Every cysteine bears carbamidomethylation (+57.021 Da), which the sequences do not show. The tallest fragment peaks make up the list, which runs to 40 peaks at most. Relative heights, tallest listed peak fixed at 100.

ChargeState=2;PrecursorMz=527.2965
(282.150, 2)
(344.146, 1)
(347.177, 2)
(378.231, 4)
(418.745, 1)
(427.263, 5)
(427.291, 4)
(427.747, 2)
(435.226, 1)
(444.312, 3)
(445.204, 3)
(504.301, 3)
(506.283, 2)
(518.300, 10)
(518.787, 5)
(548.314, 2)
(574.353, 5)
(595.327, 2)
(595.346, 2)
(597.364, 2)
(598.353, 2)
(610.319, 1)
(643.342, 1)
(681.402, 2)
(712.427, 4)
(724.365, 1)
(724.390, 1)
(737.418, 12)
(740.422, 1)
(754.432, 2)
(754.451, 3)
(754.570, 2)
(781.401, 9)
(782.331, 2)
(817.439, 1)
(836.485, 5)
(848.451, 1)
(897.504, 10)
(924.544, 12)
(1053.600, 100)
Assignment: EAVYFLRR (near certain)
PTMs: none | Elemental formula: C49H76N14O12 | Monoisotopic mass: 1052.5767 Da | Backbone bonds with an ion: 4 of 7 | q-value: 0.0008 | Order not fixed by the main ion series: Y4-F5, L6-R8
Annotation:
- b3-H2O, 282.150
- y6-NH3++, 418.745
- y6++, 427.263
- y3, 444.312
- b4-H2O, 445.204
- precursor-H2O++, 518.300
- precursor-NH3++, 518.787
- y4-NH3, 574.353
- y5-NH3, 737.418
- y5, 754.432
- y6-NH3, 836.485
- y7, 924.544

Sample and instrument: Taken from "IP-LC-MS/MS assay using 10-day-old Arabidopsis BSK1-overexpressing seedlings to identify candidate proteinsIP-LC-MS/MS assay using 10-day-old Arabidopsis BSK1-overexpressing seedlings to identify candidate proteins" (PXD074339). This one is from Arabidopsis thaliana. The study seeks proteins that interact with the kinase BSK1 in Arabidopsis. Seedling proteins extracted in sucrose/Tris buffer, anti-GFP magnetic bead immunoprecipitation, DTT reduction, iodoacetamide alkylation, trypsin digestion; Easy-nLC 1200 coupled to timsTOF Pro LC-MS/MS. Sample details: material: seedlings; time: 10 days; extract: anti-GFP immunoprecipitation. Protease for the digest: trypsin. Fragmentation by CID; spectra measured on timsTOF Pro.